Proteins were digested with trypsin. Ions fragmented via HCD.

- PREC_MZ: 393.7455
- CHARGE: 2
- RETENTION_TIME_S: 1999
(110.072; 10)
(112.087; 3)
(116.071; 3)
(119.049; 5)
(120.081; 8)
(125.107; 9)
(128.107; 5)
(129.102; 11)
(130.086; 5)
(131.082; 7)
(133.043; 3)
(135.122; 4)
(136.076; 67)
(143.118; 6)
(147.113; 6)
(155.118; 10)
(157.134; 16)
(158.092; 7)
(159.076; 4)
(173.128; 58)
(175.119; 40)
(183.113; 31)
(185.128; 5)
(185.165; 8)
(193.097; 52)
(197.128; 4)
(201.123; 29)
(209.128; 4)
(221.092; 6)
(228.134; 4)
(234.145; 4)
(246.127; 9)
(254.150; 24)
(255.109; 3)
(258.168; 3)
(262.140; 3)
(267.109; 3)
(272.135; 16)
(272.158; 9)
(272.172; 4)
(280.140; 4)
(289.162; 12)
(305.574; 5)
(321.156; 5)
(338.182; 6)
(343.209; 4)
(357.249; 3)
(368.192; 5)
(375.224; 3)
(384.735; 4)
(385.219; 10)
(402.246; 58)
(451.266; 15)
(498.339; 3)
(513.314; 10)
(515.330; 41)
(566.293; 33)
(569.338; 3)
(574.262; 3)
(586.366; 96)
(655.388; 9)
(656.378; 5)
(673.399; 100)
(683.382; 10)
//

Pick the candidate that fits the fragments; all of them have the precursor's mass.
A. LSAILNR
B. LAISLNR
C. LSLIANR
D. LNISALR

Answer: A (LSAILNR). b and y ions matched: 9 for A, 5 for B, 5 for C and 3 for D.

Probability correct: 0.99
Interpreted peaks: 673.399 y6, 586.366 y5, 402.246 y3, 173.128 a2, 515.330 y4, 175.119 y1, 183.113 b2-H2O, 201.123 b2, 254.150 b3-H2O, 272.135 y2-NH3, 157.134 int. AI-CO, 289.162 y2, 385.219 y3-NH3, 272.158 b3, 655.388 y6-H2O, 158.092 y1-NH3, 131.082 int. SA-CO, 185.128 int. AI, 656.378 y6-NH3, 228.134 int. LN, 384.735 prec-H2O^2, 159.076 int. SA, 569.338 y5-NH3, 258.168 y4^2, 112.087 immonium R-NH3